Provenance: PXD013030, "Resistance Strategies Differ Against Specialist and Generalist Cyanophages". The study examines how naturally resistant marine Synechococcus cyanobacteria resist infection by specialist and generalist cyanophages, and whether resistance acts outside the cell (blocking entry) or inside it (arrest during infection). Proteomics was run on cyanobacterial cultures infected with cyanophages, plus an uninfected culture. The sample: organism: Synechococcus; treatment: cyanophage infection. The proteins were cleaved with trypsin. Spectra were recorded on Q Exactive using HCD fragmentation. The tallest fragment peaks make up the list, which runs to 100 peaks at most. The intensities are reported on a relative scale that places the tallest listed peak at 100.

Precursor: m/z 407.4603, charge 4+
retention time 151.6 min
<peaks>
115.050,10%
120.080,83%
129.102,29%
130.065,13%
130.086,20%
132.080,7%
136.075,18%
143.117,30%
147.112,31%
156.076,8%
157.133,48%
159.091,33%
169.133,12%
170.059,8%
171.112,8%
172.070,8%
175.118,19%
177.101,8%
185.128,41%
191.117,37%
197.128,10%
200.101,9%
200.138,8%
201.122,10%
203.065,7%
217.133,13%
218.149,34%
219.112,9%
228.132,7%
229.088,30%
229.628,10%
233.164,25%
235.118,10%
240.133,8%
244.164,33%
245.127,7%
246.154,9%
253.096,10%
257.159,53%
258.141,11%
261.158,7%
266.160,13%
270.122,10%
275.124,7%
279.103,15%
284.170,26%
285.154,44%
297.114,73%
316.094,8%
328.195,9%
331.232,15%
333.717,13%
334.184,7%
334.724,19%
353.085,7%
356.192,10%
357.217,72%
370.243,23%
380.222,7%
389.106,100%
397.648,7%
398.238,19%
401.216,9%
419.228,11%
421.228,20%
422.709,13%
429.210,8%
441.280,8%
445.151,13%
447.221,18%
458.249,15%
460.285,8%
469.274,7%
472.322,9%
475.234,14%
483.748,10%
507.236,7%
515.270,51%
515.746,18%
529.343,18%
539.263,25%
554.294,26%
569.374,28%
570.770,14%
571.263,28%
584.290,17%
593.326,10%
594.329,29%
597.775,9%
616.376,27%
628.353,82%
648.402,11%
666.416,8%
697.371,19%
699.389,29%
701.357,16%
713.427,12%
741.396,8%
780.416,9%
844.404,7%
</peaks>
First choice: GGGILAQWM(+15.99)LYHHK, tentative, 50%; alternatively GGGIIAQWM(+15.99)LYHHK, tentative, 50%
I/L variants: identical fragment masses.
Peak assignments (first sequence): 115.050 -> b2, 129.102 -> y1-H2O, 130.086 -> y1-NH3, 136.075 -> imm Y, 147.112 -> y1, 159.091 -> imm W, 172.070 -> b3, 257.159 -> a4, 266.160 -> y2-H2O, 284.170 -> y2, 285.154 -> b4, 370.243 -> a5, 398.238 -> b5, 421.228 -> y3, 422.709 -> y6 2+, 441.280 -> a6, 469.274 -> b6, 483.748 -> y7-CH4SO 2+, 507.236 -> y7-NH3 2+, 515.746 -> y7 2+, 571.263 -> y8-NH3 2+, 584.290 -> y4, 697.371 -> y5, 844.404 -> y6